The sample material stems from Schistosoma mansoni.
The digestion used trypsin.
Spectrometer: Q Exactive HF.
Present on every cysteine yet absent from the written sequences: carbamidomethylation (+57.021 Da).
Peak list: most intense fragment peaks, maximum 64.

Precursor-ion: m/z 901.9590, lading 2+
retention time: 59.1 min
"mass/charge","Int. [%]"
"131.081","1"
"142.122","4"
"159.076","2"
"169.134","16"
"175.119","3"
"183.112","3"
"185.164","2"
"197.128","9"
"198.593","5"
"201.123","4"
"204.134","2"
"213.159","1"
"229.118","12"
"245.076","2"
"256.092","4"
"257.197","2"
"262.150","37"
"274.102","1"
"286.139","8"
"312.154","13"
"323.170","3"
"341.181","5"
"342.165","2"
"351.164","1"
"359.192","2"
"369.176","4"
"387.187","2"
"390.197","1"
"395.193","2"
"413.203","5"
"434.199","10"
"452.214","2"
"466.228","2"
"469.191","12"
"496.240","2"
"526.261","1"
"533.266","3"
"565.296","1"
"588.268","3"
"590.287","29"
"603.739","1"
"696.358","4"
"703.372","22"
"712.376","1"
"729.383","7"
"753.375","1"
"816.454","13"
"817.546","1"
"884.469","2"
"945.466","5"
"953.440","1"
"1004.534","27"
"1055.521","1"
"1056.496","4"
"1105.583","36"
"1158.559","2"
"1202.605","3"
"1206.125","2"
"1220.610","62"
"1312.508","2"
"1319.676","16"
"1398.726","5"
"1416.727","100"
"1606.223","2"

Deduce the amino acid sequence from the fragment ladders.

The precursor ion (m/z 901.9590, charge 2+) has a neutral mass of 1801.903 Da.

Reading the y ions from the C-terminus, with water plus a proton (19.018) as the start:
y1 175.119: +156.101 = R
y2 262.150: +87.031 = S
y4 434.199: +172.049 = a gap that could be D + G
y5 533.266: +99.067 = V
y6 590.287: +57.021 = G
y7 703.372: +113.085 = L/I
y8 816.454: +113.082 = L/I
y10 1004.534: +188.080 = a gap that could be G + M, or S + T
y11 1105.583: +101.049 = T
y12 1220.610: +115.027 = D
y13 1319.676: +99.066 = V
y14 1416.727: +97.051 = P
From the last y ion to the intact peptide (MH+): 386.18 = a gap, not read here

b-ion ladder, read starting at the N-terminus, from a single proton (1.007):
b2 229.118: +228.111 = a gap that could be D + L/I, or E + V, or M + P
b3 286.139: +57.021 = G
b4 387.187: +101.048 = T

What the steps support is [gap 228.111]GTPVDT[gap 188.080]LLGV[gap 172.049]SR; they leave the rest open. Any L could be I.

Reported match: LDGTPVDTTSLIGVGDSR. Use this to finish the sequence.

LD weighs 228.111, for the gap of 228.111.
TS weighs 188.080, for the gap of 188.080.
GD weighs 172.048, for the gap of 172.049.
The peptide's calculated mass is 1801.906 Da.

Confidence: 99%
Assigned peaks: 131.081 -> GT-CO internal, 159.076 -> GT internal, 169.134 -> PV-CO internal, 175.119 -> y1, 197.128 -> PV internal, 201.123 -> a2, 229.118 -> b2, 256.092 -> DGT-H2O internal, 262.150 -> y2, 274.102 -> DGT internal, 286.139 -> b3, 312.154 -> PVD internal, 359.192 -> a4, 369.176 -> b4-H2O, 387.187 -> b4, 413.203 -> TPVD internal, 434.199 -> y4, 466.228 -> b5-H2O, 533.266 -> y5, 565.296 -> b6-H2O, 590.287 -> y6, 703.372 -> y7, 816.454 -> y8, 1004.534 -> y10, 1105.583 -> y11, 1202.605 -> y12-H2O, 1220.610 -> y12, 1319.676 -> y13, 1398.726 -> y14-H2O, 1416.727 -> y14